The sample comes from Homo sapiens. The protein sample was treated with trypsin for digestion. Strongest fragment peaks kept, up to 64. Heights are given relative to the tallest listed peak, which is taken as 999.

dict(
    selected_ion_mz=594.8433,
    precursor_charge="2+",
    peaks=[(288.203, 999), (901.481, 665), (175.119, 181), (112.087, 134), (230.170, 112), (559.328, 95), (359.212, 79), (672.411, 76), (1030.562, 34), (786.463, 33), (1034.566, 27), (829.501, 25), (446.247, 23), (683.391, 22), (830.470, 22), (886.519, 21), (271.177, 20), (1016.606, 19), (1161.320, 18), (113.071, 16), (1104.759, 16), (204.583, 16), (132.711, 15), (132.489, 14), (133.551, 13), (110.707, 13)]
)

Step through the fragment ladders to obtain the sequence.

From precursor m/z 594.8433 and charge 2+, the neutral mass comes to 1187.672 Da.

y series, reading in from the C-terminus, initial value water plus a proton (19.018):
y1 175.119: +156.101 = R
y2 288.203: +113.084 = L/I
y? 830.470: +542.267 = residues left unassigned
From: last y ion; to: whole peptide (MH+); difference: 358.21 = E with the terminal +229.16

In the b series, reading runs from the N-terminus and begins at a proton (1.007):
b1 359.212: +358.205 = E with the terminal +229.16
b2 446.247: +87.035 = S
b3 559.328: +113.081 = L/I
b4 672.411: +113.083 = L/I
b5 786.463: +114.052 = N
b6 901.481: +115.018 = D
Between the last b ion and the whole peptide (MH+ - H2O): 269.19 = a mass that would fit L/I + R

Matched to [+229.1629]-ESILNDIR, 1187.671 Da calc. The masses do not tell L from I, so that choice is not read from the ladders.

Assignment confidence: high
Fragment annotation:
- 112.087: imm. R-NH3
- 175.119: y1
- 230.170: cleaved tag
- 271.177: y2-NH3
- 288.203: y2
- 359.212: b1
- 446.247: b2
- 559.328: b3
- 672.411: b4
- 786.463: b5
- 830.470: y7
- 901.481: b6